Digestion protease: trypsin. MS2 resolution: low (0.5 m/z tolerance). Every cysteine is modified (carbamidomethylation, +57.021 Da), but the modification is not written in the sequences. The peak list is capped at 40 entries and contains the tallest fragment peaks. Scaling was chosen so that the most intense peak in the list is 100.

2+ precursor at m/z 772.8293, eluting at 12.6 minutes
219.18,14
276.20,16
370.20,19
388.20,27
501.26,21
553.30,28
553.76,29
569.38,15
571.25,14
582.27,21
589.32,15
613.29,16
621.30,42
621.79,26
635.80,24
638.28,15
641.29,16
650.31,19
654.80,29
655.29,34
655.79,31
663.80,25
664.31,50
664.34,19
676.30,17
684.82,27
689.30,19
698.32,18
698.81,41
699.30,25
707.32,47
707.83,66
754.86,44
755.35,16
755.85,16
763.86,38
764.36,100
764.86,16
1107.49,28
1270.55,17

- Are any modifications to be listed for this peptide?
  None to report.

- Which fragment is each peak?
    219.18 y2+
  276.20 y3+
  370.20 b3-H2O+
  388.20 b3+
  501.26 b4+
  553.30 y5+
  553.76 b10++
  650.31 y6-H2O+
  663.80 b12++
  707.32 b13++
  763.86 parent-H2O++

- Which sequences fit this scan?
  YSHLSSSDDNYGSL
Certainty: 0.99
Other candidates: none

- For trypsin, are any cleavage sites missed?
  It has none.

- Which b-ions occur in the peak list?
  b3, b4, b10, b12 and b13.